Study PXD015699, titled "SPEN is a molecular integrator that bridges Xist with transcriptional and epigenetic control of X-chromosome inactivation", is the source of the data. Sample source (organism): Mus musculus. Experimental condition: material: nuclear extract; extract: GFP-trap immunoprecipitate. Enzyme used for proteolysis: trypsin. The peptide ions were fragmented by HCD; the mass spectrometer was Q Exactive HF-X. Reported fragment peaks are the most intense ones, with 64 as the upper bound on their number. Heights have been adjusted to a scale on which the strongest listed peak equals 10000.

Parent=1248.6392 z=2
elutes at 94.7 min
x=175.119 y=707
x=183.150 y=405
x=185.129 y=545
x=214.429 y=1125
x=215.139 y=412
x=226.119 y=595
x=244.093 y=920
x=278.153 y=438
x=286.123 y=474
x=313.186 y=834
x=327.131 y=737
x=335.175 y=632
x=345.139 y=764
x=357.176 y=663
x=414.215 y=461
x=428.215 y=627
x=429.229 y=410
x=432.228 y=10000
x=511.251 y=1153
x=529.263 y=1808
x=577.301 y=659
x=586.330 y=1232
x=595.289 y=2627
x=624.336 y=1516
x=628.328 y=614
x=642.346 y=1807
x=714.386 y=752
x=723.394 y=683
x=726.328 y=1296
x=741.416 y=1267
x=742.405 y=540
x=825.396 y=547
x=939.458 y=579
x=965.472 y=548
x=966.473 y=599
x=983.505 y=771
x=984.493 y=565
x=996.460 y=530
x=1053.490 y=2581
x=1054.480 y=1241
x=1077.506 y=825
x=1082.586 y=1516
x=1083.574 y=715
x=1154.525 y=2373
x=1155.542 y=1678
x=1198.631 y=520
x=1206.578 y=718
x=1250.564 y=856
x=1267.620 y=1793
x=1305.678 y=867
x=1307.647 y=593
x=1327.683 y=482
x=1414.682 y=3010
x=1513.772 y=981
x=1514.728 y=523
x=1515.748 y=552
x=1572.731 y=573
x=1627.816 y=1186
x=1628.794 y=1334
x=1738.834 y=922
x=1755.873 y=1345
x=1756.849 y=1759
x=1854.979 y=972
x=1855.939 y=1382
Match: AIQDTLVQNVFLTGGNVMYPGMK (confident, 99%)
Calculated mass: 2495.2553 Da
Error: +3.4 ppm
Matched intensity: 68%
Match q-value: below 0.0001
Taxon: Mus musculus
Observed mass: 2495.264 Da
Order taken from the database: A1-I2, M22-K23
Peak annotations: 432.23 is y4+, 1414.68 is y13+, 595.29 is y5+, 1053.49 is y10+, 1154.53 is y11+, 529.26 is b5+, 642.35 is b6+, 1267.62 is y12+, 624.34 is b6-H2O+, 1082.59 is b10+, 1755.87 is y16+, 726.33 is y6+, 741.42 is b7+, 1627.82 is y15+, 511.25 is b5-H2O+, 1513.77 is y14+, 1738.83 is y16-NH3+, 244.09 is internal QD, 313.19 is b3+, 983.51 is b9+, 345.14 is internal QDT, 327.13 is internal QDT-H2O, 723.39 is b7-H2O+, 357.18 is internal IQD, 335.18 is y3+, 428.22 is b4+, 966.47 is b9-NH3+, 939.46 is y8+, 984.49 is y18++, 825.40 is y7+, 185.13 is b2+, 996.46 is y9+, 286.12 is internal PGM, 414.22 is y4-H2O+, 278.15 is y2+, 215.14 is internal TL